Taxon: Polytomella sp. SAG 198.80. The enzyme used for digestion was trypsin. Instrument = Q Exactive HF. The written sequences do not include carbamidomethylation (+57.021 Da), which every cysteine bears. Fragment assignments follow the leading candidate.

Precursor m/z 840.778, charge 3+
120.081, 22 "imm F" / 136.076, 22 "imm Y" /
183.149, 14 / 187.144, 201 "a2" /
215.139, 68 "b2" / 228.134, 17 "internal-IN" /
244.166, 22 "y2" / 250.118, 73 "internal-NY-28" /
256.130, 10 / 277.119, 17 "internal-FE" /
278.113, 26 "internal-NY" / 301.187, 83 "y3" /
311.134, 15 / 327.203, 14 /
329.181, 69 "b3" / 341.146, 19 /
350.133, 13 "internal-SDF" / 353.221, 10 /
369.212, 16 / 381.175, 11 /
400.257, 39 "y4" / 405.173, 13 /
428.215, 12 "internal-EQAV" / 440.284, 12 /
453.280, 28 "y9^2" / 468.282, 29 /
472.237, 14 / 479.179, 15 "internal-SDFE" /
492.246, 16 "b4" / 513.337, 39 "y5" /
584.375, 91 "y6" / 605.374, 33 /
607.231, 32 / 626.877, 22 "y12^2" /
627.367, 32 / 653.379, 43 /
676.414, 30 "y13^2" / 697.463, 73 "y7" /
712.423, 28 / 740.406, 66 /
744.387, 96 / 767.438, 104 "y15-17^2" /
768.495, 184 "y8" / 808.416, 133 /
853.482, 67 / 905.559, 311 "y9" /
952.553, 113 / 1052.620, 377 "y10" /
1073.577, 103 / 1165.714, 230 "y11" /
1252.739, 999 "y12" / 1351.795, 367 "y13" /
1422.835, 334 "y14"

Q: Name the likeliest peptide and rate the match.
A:
  TINYSDFEQAVSLFHALAIVGPK, probability 99%